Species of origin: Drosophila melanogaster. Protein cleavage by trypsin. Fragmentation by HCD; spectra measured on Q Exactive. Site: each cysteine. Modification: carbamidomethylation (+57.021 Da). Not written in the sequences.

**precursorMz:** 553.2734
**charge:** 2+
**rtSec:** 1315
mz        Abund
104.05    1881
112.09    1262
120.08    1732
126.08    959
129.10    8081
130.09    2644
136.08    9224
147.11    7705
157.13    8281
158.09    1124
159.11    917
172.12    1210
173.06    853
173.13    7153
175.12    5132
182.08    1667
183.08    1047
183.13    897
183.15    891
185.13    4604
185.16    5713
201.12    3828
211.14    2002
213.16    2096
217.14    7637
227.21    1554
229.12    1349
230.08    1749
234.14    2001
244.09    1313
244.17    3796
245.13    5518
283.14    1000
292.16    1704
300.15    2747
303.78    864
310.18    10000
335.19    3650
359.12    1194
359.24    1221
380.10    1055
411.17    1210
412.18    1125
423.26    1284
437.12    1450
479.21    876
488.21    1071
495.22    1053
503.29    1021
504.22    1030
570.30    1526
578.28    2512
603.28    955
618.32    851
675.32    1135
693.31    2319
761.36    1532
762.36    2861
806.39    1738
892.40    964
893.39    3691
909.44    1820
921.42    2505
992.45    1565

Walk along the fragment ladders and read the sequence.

The 2+ precursor ion, m/z 553.2734, has neutral mass 1104.532 Da.

y ions read from the C-terminal end; the starting point is water plus a proton (19.018):
y1 147.11: +128.09 = K
y2 234.14: +87.03 = S
y3 335.19: +101.05 = T
y5 578.28: +243.09 = a gap, perhaps D + Q, or E + N, or G + W
y7 806.39: +228.11 = a gap, perhaps D + L/I, or E + V, or M + P
y8 921.42: +115.03 = D
y9 992.45: +71.03 = A
Difference between MH+ and the last y ion: 113.09 = L/I

b ions, from the N-terminus, starting at a proton (1.007):
b2 185.13: +184.12 = a gap, perhaps A + L/I
b3 300.15: +115.02 = D

Together the steps give LAD[228.11][243.09]TSK, with each open stretch written as its mass. L is written for L/I.

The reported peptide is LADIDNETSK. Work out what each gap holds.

228.11 Da is ID, whose residues add up to 228.111.
243.09 Da is NE, whose residues add up to 243.086.
The peptide's calculated mass is 1104.530 Da.

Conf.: 0.99
Marked peaks: a2 157.13; y1-18 129.10; y1 147.11; b2 185.13; y3 335.19; b3 300.15; y1-17 130.09; y5 578.28; y8 921.42; y2 234.14; y7 806.39; y9 992.45; DNE internal 359.12